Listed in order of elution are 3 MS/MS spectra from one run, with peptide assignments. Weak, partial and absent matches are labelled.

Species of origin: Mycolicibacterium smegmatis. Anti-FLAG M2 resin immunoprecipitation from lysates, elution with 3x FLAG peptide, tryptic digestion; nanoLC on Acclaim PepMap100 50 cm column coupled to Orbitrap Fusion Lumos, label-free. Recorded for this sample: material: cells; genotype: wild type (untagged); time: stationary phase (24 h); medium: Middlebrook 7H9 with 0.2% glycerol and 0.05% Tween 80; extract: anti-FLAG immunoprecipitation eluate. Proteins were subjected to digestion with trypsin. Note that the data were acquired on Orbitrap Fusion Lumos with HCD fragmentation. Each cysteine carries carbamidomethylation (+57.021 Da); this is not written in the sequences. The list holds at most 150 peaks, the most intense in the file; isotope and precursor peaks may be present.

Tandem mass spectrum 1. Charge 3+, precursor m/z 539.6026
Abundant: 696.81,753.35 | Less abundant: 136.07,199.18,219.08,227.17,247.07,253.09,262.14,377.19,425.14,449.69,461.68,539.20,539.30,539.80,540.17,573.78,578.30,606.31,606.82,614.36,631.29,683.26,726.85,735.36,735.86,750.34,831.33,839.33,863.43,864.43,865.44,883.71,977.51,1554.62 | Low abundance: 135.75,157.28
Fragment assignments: 377.19 -> b7²⁺, 578.30 -> y4, 606.31 -> y10²⁺, 606.82 -> y10²⁺+i, 726.85 -> y13-NH3²⁺, 735.36 -> y13²⁺, 735.86 -> y13²⁺+i, 864.43 -> y7, 865.44 -> y7+i, 977.51 -> y8
Candidates, best first:
1. FGSNPHIANTFQQR | 90%
Protein: Nitrilotriacetate monooxygenase component A (MSMEG_4085, A0QZM9)

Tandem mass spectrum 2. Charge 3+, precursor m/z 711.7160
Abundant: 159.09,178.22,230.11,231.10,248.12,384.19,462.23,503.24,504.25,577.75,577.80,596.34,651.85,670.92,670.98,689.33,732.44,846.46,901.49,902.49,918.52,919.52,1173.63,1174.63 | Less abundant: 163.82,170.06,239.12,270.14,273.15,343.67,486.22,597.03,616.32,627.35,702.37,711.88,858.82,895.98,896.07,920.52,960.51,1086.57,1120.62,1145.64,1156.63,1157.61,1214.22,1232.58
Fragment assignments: 462.23 -> y4, 846.46 -> y8, 895.98 -> y16²⁺, 960.51 -> y17²⁺
Candidates, best first:
1. AAAEVIDRGQYITAVLGETR | 60%

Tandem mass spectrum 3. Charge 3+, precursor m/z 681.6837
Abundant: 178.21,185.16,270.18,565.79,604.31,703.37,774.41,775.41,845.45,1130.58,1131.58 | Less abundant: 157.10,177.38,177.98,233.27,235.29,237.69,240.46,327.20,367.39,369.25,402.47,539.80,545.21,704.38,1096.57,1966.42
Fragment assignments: 157.10 -> b2, 270.18 -> b3, 369.25 -> b4, 565.79 -> y11²⁺, 604.31 -> y5, 703.37 -> y6, 704.38 -> y6+i, 774.41 -> y7, 775.41 -> y7+i, 845.45 -> y8, 1130.58 -> y11, 1131.58 -> y11+i
Candidates, best first:
1. GVLVGVDGSEPSTAAVEWAAK | 90%
Protein: UspA domain protein (MSMEI_3854, I7G3Z3)